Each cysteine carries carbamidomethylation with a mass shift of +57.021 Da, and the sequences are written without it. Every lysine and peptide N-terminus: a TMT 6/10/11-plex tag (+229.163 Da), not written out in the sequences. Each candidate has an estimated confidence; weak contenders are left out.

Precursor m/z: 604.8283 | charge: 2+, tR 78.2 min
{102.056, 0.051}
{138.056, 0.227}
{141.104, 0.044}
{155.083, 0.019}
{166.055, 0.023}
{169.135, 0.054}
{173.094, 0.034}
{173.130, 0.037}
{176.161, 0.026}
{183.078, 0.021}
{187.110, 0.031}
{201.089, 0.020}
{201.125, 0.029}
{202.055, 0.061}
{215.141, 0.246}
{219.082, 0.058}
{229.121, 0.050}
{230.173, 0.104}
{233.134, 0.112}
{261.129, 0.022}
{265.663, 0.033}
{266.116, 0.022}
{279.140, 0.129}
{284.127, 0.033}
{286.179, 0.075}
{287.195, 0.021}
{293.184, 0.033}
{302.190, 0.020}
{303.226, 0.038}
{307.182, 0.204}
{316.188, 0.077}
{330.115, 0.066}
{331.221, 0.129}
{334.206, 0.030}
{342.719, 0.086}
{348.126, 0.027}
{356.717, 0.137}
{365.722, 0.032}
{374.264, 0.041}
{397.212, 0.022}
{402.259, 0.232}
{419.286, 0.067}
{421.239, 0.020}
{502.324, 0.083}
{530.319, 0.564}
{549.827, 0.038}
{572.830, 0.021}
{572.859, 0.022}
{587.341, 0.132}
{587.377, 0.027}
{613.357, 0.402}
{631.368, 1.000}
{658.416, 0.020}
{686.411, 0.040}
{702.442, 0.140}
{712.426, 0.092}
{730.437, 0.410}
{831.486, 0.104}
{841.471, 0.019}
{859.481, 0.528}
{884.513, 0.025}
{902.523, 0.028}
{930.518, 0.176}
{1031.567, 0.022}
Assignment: TAQTVEAM(+15.99)I
Confidence in the match: 0.99
Also possible: none
Theoretical neutral mass: 1207.6321 Da
Precursor error: +8.2 ppm
Matched intensity: 74%
Bond coverage: 7 of 8
Protein match: Pyridoxamine 5'-phosphate oxidase-related FMN-binding (Dhaf_0013, B8FXX7)
Position in protein: 93-101
Organism: Desulfitobacterium hafniense
Precursor neutral mass: 1207.642 Da
Cleavage: one end was not made by the enzyme
Order not shown by the fragments: M8-I9
Fragment annotation:
mz,ion
631.368,b4
530.319,b3
859.481,b6
730.437,b5
613.357,b4-H2O
215.141,y2-CH4SO
402.259,b2
930.518,b7
702.442,a5
331.221,b1
279.140,y2
831.486,a6
230.173,intact tag
712.426,b5-H2O
502.324,a3
286.179,y3-CH4SO
330.115,internal-EAM(+15.99)-H2O
219.082,internal-AM(+15.99)
102.056,imm(E)
229.121,internal-VE
374.264,a2
303.226,a1
173.130,internal-TV-CO
173.094,internal-EA-CO
201.125,internal-TV
902.523,a7
348.126,internal-EAM(+15.99)
261.129,y2-H2O
572.830,p-CH4SO^2+
183.078,internal-EA-H2O
201.089,internal-EA
841.471,b6-H2O

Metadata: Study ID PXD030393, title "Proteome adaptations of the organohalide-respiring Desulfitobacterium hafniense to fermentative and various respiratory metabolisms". Organism(s): Desulfitobacterium hafniense DCB-2. The sample: strain: DCB-2; material: cells; extract: OFF-Gel peptide fraction; fraction: 01. The digesting enzyme was trypsin. The fragmentation method was HCD, and the measurements were made on Orbitrap Fusion Lumos.